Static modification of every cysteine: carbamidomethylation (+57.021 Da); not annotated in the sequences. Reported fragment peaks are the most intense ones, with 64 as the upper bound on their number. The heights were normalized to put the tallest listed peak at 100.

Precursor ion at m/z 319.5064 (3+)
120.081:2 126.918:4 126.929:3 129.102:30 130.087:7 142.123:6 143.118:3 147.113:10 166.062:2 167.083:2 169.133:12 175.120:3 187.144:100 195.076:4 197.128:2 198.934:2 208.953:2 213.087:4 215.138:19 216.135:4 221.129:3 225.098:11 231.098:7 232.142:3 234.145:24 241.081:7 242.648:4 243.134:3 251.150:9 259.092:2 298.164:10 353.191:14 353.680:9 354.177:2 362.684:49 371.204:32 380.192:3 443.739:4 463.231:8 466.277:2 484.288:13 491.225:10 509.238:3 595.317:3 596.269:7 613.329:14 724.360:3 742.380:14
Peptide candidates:
#1 TIEEIHSK (0.99)
Modified residues: none
Formula: C41H69N11O15
Monoisotopic mass: 955.4975 Da
Mass error: -0.1 ppm
Bond coverage: 6 of 7
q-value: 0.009
Precursor neutral mass: 955.497 Da
Residues the ladder does not order: T1-I2
Assigned peaks:
120.081 2 ?
126.918 4 ?
126.929 3 ?
129.102 30 y(1)-H2O
130.087 7 y(1)-NH3
142.123 6 ?
143.118 3 ?
147.113 10 y(1)
166.062 2 ?
167.083 2 ?
169.133 12 ?
175.120 3 ?
187.144 100 a(2)
195.076 4 ?
197.128 2 b(2)-H2O
198.934 2 ?
208.953 2 ?
213.087 4 ?
215.138 19 b(2)
216.135 4 y(2)-H2O
221.129 3 ?
225.098 11 internal HS
231.098 7 internal EE-CO
232.142 3 ?
234.145 24 y(2)
241.081 7 internal EE-H2O
242.648 4 y(4)++
243.134 3 internal IE
251.150 9 internal IH
259.092 2 internal EE
298.164 10 y(5)-H2O++
353.191 14 y(3)-H2O
353.680 9 ?
354.177 2 y(3)-NH3
362.684 49 y(6)-H2O++
371.204 32 y(3)
380.192 3 internal EIH
443.739 4 ?
463.231 8 ?
466.277 2 y(4)-H2O
484.288 13 y(4)
491.225 10 ?
509.238 3 internal EEIH
595.317 3 y(5)-H2O
596.269 7 ?
613.329 14 y(5)
724.360 3 y(6)-H2O
742.380 14 y(6)

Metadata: The protease here was trypsin. MS/MS fragmentation: HCD.